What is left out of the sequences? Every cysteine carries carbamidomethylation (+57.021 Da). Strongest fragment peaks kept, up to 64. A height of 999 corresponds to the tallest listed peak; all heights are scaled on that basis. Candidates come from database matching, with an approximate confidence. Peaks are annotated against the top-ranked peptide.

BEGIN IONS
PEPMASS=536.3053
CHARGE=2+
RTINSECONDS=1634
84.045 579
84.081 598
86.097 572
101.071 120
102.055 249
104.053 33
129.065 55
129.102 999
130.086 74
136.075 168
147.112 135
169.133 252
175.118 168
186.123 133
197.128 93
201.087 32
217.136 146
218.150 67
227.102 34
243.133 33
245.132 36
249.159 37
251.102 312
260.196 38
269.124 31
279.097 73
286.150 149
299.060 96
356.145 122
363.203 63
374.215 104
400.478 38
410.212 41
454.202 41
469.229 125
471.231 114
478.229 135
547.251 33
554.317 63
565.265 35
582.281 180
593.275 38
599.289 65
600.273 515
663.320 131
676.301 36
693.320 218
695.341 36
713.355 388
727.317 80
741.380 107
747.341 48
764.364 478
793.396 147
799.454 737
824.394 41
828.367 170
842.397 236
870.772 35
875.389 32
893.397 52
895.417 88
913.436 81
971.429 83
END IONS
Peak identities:
- 147.112: y1 +K
- 218.150: y2 +A
- 799.454: y7
- 741.380: b7
- 129.102: y1-H2O
- 130.086: y1-NH3
- 84.045: immonium E-H2O
- 84.081: immonium K-NH3
- 86.097: immonium L/I
- 102.055: immonium E
Peptide call: SGKPEELLAK
Posterior probability: 90%
PTMs: none | Calculated monoisotopic mass: 1070.5972 Da | Precursor mass error: -1.1 ppm | Share of listed intensity explained: 40% | Cleavages seen: 4 of 9 | Precursor neutral mass: 1070.596 Da

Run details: The specimen is from Schistosoma mansoni. The sample: material: esophageal fragment of adult worm; time: adult, 45 days after mouse infection. Proteins were cut into peptides with trypsin. The instrument in this experiment was Q Exactive HF.